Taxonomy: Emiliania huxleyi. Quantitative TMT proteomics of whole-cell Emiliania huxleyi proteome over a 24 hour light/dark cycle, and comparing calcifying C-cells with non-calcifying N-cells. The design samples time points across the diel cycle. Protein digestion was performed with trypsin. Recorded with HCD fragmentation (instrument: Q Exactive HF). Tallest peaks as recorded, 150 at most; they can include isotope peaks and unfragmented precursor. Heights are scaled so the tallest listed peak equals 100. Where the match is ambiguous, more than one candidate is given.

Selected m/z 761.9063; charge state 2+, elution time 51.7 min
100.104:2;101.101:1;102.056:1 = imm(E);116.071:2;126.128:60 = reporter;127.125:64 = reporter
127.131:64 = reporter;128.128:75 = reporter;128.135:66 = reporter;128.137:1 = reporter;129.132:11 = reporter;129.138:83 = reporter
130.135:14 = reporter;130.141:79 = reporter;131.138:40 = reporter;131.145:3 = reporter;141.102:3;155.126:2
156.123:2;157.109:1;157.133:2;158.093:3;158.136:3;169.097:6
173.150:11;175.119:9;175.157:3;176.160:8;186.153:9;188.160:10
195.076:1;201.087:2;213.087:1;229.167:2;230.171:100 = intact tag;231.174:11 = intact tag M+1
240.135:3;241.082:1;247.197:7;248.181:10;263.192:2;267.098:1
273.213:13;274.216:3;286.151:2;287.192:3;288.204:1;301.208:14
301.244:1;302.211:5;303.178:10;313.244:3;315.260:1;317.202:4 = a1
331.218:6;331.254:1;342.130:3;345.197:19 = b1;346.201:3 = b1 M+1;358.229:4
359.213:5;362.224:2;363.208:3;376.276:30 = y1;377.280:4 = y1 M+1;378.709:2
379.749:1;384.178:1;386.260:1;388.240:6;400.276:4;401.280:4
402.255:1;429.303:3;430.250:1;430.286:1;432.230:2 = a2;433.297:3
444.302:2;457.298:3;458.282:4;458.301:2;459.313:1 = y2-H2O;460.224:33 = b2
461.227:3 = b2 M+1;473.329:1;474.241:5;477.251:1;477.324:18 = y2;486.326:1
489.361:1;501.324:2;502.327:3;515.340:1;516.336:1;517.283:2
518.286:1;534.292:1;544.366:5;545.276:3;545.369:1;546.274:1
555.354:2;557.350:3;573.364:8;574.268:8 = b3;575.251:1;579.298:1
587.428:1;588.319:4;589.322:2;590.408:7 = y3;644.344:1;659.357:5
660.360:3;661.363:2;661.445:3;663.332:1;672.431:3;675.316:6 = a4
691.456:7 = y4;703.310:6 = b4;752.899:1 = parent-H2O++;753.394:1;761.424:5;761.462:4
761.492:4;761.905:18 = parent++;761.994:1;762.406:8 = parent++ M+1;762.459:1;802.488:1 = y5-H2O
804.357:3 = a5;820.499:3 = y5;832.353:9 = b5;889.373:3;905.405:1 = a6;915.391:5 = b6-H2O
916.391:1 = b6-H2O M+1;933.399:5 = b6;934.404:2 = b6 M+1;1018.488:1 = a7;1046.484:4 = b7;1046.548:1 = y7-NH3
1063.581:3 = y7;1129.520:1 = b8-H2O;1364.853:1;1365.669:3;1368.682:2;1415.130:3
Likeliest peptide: [+229.1629]-DDNEETLTK[+229.1629] 99%
Modified residues: a TMT 6/10/11-plex tag on the N-terminus and a TMT 6/10/11-plex tag on K9
Bond coverage: 8 of 8
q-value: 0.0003
Species: Emiliania huxleyi
Observed mass: 1521.798 Da